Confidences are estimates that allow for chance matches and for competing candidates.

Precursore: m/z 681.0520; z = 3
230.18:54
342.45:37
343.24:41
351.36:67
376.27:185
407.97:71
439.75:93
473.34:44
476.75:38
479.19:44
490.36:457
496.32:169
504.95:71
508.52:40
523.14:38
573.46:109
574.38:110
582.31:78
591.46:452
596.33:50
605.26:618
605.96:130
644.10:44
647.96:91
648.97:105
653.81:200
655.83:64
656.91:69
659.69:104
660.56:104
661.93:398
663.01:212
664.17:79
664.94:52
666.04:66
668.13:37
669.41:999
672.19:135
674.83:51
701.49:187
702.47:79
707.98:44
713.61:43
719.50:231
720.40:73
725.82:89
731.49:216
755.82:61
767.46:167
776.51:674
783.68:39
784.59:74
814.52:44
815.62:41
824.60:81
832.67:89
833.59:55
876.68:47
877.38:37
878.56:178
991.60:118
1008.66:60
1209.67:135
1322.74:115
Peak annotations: 376.27 y1 +K[TMT6plex] | 490.36 y2 +N | 591.46 y3 +T | 719.50 y4 +Q | 832.67 y5 +L | 582.31 y7(2+) +LW[Dioxidation] | 655.83 y8(2+) +M[Oxidation] | 343.24 b1 +[TMT6plex]-L | 731.49 b5 | 878.56 b6 +M[Oxidation] | 439.75 b6(2+) | 991.60 b7 +L | 496.32 b7(2+) | 1209.67 b8 +W[Dioxidation] | 605.26 b8(2+) | 1322.74 b9 +L | 661.93 b9(2+) | 725.82 b10(2+) +Q | 776.51 b11(2+) +T | 473.34 y2-NH3 | 574.38 y3-NH3 | 701.49 y4-H2O | 814.52 y5-H2O | 596.33 b8-H2O(2+) | 767.46 b11-H2O(2+) | 824.60 b12-H2O(2+) | 573.46 y7-H2O(2+) or y3-H2O | 720.40 y4 iso1
Ranking:
#1 [TMT6plex]-LTSTVM[Oxidation]LW[Dioxidation]LQTNK[TMT6plex], 90%
Chemical formula: C85[13C]8H155N19[15N]2O27S; Intensity explained: 60%; Backbone bonds with an ion: 9 of 12; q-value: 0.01; From protein: F-actin-capping protein subunit beta (CAPZB, P47756); Position in protein: 169-181; Neutral mass: 2040.134 Da

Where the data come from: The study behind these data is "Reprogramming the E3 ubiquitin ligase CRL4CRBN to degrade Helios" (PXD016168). The sample analysed here came from Homo sapiens. Protease for the digest: trypsin. Setup: Orbitrap Fusion Lumos, CID. Fragments were measured at unit resolution, so match them within 0.5 m/z.